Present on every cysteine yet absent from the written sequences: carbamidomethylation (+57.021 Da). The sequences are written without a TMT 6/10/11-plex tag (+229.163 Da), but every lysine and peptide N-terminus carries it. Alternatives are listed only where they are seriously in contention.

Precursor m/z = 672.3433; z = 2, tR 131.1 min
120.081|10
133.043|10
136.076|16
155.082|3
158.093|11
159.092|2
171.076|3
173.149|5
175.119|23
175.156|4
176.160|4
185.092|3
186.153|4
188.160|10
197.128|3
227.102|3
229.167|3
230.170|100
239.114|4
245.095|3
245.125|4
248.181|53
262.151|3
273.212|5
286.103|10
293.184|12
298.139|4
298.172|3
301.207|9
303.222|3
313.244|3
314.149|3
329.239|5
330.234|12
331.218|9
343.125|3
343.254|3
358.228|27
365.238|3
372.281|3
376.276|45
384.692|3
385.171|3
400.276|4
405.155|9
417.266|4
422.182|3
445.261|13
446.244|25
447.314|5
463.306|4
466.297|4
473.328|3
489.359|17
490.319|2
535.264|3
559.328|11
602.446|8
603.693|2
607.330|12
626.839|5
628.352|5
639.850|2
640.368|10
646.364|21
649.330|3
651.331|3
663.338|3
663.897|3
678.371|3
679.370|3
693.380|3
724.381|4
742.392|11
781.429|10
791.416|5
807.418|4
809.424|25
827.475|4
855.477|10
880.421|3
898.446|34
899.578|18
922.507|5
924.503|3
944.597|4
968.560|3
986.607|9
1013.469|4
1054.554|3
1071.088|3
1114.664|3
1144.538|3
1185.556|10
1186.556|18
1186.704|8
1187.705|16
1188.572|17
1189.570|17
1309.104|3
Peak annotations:
175.119  y1 +R
262.151  y2 +S
422.182  y3 +C
535.264  y4 +L
898.446  y7 +LSY
1013.469  y8 +D
331.218  b1 +T
446.244  b2 +D
559.328  b3 +L
646.364  b4 +S
809.424  b5 +Y
922.507  b6 +L
158.093  y1-NH3
245.125  y2-NH3
405.155  y3-NH3
628.352  b4-H2O
791.416  b5-H2O
303.222  a1
781.429  a5
663.338  p-H2O^2
133.043  Imm-C(cam)
136.076  Imm-Y
230.170  whole tag
Top hit: TDLSYLCSR
ID confidence: 99%
Other contenders: none close
Error: -2.5 ppm | Backbone bonds with an ion: 8 of 8 | Taxon: Homo sapiens | Measured neutral mass: 1342.672 Da | Stretches of unproven order: none

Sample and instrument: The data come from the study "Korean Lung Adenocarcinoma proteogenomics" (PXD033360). The specimen is from Homo sapiens. The sample: material: lung tissue; clinical group: never-smoker lung adenocarcinoma without EGFR or ALK alteration; extract: tryptic peptides, high-pH reversed-phase fraction, global proteome; fraction: 20. Proteins were subjected to digestion with trypsin. These are HCD spectra acquired on Q Exactive.